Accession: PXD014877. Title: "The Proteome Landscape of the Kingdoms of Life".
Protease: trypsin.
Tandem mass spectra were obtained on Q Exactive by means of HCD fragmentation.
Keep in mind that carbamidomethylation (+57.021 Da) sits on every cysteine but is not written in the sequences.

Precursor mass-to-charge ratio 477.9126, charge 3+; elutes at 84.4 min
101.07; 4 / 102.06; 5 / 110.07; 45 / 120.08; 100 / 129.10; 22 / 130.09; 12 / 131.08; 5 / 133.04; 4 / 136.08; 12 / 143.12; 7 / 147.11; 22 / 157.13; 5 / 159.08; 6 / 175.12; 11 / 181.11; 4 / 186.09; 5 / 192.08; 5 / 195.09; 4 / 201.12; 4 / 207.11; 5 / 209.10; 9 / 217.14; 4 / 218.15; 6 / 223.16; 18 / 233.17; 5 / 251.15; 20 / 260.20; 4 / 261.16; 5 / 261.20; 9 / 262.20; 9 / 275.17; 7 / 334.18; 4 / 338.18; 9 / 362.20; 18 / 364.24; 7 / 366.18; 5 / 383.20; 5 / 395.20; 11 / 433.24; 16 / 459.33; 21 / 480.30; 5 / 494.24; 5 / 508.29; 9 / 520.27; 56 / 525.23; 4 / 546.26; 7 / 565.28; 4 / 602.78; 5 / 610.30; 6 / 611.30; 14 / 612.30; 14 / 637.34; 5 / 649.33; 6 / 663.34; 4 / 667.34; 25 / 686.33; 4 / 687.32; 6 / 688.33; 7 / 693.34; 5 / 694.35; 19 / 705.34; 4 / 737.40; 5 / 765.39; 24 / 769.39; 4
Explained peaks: 147.11: y1 | 218.15: y2 | 275.17: y3 | 362.20: y4 | 433.24: y5 | 520.27: y6 | 667.34: y7 | 334.18: y7++ | 201.12: b2 | 338.18: b3 | 395.20: b4 | 508.29: b5 | 694.35: b7 | 765.39: b8 | 383.20: b8++ | 129.10: y1-H2O | 130.09: y1-NH3 | 649.33: y7-H2O | 480.30: a5 | 131.08: int(SA-CO) | 159.08: int(SA) | 195.09: int(HG) | 223.16: int(LH-CO) | 251.15: int(LH) | 102.06: E immonium | 110.07: H immonium | 120.08: F immonium
Candidate: SLHGIEGAFSASGAK
Confidence: 0.99
Theoretical neutral mass: 1430.7154 Da
Explained intensity: 66%
Bond coverage: 12 of 14
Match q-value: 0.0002
Precursor neutral mass: 1430.716 Da